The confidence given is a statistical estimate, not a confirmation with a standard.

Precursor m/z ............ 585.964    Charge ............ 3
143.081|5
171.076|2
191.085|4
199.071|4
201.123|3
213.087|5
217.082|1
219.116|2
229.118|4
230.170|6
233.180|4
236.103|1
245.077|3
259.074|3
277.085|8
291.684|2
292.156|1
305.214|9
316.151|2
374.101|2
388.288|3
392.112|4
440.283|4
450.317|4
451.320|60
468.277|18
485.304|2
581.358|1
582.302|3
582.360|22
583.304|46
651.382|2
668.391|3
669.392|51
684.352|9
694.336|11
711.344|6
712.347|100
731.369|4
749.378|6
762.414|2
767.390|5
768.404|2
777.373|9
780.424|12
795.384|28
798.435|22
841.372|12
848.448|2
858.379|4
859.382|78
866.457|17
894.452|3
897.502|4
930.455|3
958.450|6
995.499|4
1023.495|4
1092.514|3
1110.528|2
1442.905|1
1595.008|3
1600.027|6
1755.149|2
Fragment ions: b3 712.347 | b4 859.382 | y1 451.320 | y3 669.392 | b2 583.304 | b4-CH4SO 795.384 | y2 582.360 | y4 798.435 | b1 468.277 | y4-H2O 780.424 | b4-H2O 841.372 | b3-H2O 694.336 | a3 684.352 | intact tag 305.214 | internal-EM(ox) 277.085 | b5 958.450 | b6-CH4SO 1023.495 | y5 897.502 | internal-ES-H2O 199.071 | a1 440.283 | internal-DEM(ox) 392.112 | internal-VE 229.118 | b5-CH4SO 894.452 | internal-VE-CO 201.123 | a5 930.455 | internal-EM(ox)-H2O 259.074 | internal-DE 245.077 | y3-H2O 651.382 | b7-CH4SO 1110.528 | y2(2+) 291.684 | internal-DEM(ox)-H2O 374.101 | internal-VES 316.151 | internal-ES 217.082
Candidates:
- (tmtpro)-YDEM(ox)VESMK(tmtpro) [very high]
Modified residues: a TMTpro tag on the N-terminus, oxidation on M4 and a TMTpro tag on K9
Chemical formula: C63[13C]14H124N12[15N]4O25S2
Monoisotopic mass: 1754.8716 Da
Bonds covered: 8 of 8
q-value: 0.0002
Protein: 14-3-3 protein epsilon (Ywhae, P62260)

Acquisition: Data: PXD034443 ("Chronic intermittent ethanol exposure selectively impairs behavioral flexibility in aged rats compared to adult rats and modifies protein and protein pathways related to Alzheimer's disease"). The biological material was derived from Rattus norvegicus. Sample conditions: material: hippocampus; time: young adult (8 weeks old at start); tmt mix: ethanol gavage and water gavage rats; fraction: 16. Digestion of the proteins employed trypsin. Instrument: Q Exactive HF.